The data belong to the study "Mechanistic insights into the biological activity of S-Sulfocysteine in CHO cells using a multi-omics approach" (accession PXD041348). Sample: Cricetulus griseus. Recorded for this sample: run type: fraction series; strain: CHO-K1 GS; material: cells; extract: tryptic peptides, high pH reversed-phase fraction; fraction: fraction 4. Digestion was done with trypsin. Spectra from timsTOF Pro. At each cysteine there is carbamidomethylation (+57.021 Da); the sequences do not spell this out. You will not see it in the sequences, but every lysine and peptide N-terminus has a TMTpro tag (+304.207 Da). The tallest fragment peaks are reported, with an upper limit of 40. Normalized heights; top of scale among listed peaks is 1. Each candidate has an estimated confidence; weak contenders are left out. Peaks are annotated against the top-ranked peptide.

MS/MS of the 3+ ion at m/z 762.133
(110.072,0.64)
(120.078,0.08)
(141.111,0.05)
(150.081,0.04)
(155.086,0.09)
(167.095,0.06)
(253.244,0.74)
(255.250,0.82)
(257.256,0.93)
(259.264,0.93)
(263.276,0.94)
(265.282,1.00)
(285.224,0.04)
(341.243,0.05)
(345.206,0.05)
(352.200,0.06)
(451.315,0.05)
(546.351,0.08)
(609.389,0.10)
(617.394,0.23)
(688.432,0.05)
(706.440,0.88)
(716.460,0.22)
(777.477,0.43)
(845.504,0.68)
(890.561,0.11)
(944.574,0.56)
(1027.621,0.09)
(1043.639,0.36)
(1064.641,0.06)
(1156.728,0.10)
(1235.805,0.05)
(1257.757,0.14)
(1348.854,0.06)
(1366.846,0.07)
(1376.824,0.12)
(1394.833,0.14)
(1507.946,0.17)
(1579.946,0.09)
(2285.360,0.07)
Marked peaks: {"706.440": "y4", "845.504": "b5", "110.072": "imm. H", "944.574": "b6", "777.477": "y5", "1043.639": "b7", "617.394": "b3", "716.460": "b4", "1394.833": "b10", "1376.824": "b10-H2O", "890.561": "y6", "1156.728": "b8", "609.389": "y3", "1027.621": "y7", "546.351": "b2", "352.200": "int. ITH", "451.315": "y1", "345.206": "y4-NH3++", "688.432": "y4-H2O"}
Candidate sequences: {"LQAVEVVITHLAPGTK": "secure, 99%"}
PTMs: only the fixed ones | Chemical formula: C92[13C]14H180N22[15N]4O28 | Theoretical neutral mass: 2283.3811 Da | Explained intensity: 43% | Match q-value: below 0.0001 | Measured neutral mass: 2283.377 Da | Stretches of unproven order: L1-Q2, G14-T15